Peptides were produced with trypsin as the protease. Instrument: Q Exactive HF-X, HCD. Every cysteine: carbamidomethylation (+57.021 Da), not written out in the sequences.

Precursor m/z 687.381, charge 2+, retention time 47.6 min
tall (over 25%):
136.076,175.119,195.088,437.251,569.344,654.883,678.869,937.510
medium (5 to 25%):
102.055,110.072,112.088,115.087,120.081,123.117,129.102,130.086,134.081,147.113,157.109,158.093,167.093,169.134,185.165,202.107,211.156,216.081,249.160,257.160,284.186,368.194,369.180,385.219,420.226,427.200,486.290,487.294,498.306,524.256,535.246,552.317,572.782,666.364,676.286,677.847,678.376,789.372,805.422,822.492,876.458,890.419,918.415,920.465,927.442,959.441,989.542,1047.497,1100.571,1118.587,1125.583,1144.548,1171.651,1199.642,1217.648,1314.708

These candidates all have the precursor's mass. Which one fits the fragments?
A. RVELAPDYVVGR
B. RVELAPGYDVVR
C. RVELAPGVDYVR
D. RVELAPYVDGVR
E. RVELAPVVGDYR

Option C: RVELAPGVDYVR. Number of matched b and y ions: 10 for A, 11 for B, 13 for C, 11 for D and 10 for E.

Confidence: high
Fragment ions: E immonium (102.055); R-NH3 immonium (112.088); Y immonium (136.076); y1-H2O (157.109); y1-NH3 (158.093); y1 (175.119); y2-NH3 (257.160); b3-NH3 (368.194); internal PGVD (369.180); b3 (385.219); y3-NH3 (420.226); y3 (437.251); b4 (498.306); y4-NH3 (535.246); b5-NH3 (552.317); b5 (569.344); precursor-H2O++ (678.376); precursor-NH3++ (678.869); y7 (805.422); y8 (876.458); b9 (937.510); y9 (989.542); b10 (1100.571); y10 (1118.587); a11 (1171.651); b11 (1199.642); y11 (1217.648)